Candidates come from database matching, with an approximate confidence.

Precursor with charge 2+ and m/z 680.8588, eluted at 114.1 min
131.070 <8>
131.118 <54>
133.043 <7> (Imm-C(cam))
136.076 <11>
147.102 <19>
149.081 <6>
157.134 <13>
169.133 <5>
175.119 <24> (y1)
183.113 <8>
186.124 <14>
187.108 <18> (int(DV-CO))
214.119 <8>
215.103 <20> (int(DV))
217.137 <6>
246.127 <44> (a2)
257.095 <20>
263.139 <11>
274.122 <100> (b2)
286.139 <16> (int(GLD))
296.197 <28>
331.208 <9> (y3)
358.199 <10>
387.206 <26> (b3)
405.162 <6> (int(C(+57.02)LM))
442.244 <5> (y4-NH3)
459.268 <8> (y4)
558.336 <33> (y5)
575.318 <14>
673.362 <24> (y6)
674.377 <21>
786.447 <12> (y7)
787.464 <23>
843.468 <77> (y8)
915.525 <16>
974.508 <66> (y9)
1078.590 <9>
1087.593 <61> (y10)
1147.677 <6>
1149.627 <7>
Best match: LC(+57.02)LMGLDVQGVR [0.99]
Modifications: carbamidomethylation on C2; Calculated mass: 1359.7003 Da; Mass error: +2.0 ppm; Matched intensity: 64%; Bonds covered: 9 of 11; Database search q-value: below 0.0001; Source protein: adenylate kinase (CHLRE_12g519950v5, A0A2K3D425); Residues whose order the peaks leave open: L1-C2, G10-V11

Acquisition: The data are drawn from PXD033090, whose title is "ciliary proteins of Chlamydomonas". Species sampled: Chlamydomonas reinhardtii. Conditions of this sample: strain: 21gr (CC-1690, mt+); genotype: wild type; material: cilia. Protease: trypsin. Peptides were fragmented with HCD and the spectra were recorded on Q Exactive HF.